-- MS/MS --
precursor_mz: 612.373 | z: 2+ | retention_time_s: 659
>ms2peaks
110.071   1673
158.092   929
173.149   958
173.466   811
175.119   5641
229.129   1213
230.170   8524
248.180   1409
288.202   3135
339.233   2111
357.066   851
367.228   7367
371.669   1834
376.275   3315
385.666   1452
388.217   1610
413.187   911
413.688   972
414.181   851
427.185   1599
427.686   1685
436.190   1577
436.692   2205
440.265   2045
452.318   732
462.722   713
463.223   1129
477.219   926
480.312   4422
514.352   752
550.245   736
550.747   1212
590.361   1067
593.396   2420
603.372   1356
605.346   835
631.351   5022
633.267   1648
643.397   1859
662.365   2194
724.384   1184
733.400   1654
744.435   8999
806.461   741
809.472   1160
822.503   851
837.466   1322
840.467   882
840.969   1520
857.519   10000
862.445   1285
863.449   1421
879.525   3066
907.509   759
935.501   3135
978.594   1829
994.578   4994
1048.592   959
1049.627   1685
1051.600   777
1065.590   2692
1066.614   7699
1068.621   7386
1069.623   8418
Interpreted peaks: 857.52: y(9); 744.44: y(8); 230.17: tag ion; 367.23: b(1); 175.12: y(1); 631.35: y(7); 480.31: b(2); 879.53: b(7); 593.40: b(3); 339.23: a(1); 440.27: b(7)^2; 978.59: b(8); 1049.63: b(9); 110.07: imm. H; 603.37: p-H2O^2; 229.13: y(2)-NH3; 158.09: y(1)-NH3; 822.50: b(6); 452.32: a(2)
Candidate sequences:
1. [+229.1629]-HIIGTAGVAR [0.99]
Modifications: a TMT 6/10/11-plex tag on the N-terminus
Chemical formula: C51[13C]4H95N16[15N]O14
Calculated monoisotopic mass: 1222.7349 Da
Share of listed intensity explained: 45%
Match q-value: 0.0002
Taxon: Chaetomium thermophilum
Measured neutral mass: 1222.731 Da

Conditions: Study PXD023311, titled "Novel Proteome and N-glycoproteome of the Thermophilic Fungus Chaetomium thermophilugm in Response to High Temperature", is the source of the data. The sample was prepared from Thermochaetoides thermophila. The sample was digested using trypsin. The fragmentation method was HCD, and the measurements were made on Q Exactive Plus.